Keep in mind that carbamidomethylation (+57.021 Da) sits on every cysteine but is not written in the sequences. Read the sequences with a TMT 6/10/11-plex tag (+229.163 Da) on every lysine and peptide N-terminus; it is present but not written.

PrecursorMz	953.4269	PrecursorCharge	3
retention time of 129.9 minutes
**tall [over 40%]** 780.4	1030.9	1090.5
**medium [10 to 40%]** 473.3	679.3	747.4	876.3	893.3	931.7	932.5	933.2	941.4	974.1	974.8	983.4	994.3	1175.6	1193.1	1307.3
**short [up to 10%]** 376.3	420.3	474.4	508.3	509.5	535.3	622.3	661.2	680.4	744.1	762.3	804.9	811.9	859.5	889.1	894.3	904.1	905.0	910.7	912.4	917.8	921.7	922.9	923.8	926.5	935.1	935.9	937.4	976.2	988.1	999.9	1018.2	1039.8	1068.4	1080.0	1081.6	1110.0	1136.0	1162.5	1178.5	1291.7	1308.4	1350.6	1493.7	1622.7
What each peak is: 420.3 [y4]; 535.3 [y5]; 622.3 [y6]; 661.2 [y7-18]; 679.3 [y7]; 680.4 [y7 M+1]; 747.4 [b9(2+)]; 762.3 [y8-18]; 780.4 [y8]; 811.9 [b10(2+)]; 876.3 [b11(2+) or y9-17]; 893.3 [y9]; 894.3 [y9 M+1]; 933.2 [b12(2+)]; 974.8 [b13-18(2+) or b13-17(2+)]; 983.4 [b13(2+)]; 994.3 [y10]; 1030.9 [b14-18(2+)]; 1039.8 [b14(2+)]; 1081.6 [b15-18(2+)]; 1090.5 [b15(2+)]; 1110.0 [b16-18(2+)]; 1162.5 [b17(2+)]; 1178.5 [b7]; 1307.3 [b8]; 1308.4 [b8 M+1]; 1493.7 [b9]; 1622.7 [b10]
Proposed sequence: ELCEQECEWEEITITGSDGSTR
Posterior probability: 0.99
Modifications: only the fixed ones | Theoretical neutral mass: 2857.2585 Da | Precursor mass error: +0.1 ppm | Protein match: Desmoplakin (DSP, P15924) | Protein positions: 2495-2516 | Species: Homo sapiens | Neutral mass: 2857.259 Da

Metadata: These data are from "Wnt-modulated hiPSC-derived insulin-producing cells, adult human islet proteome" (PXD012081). Material from Homo sapiens was analysed. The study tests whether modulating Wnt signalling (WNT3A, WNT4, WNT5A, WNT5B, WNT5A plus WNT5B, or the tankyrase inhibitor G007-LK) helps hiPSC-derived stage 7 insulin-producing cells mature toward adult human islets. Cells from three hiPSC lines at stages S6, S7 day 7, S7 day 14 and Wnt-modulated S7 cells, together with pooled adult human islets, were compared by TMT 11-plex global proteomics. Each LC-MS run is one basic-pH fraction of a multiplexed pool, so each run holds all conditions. Experimental condition: run type: fraction series; material: hiPSC-derived pancreatic endocrine cells and adult pancreatic islets (mixed in TMT pool); extract: basic pH reversed-phase peptide fraction. Proteolysis was carried out with trypsin. Fragmentation by CID; spectra measured on Orbitrap Fusion. Fragment m/z values are accurate only to about 0.5.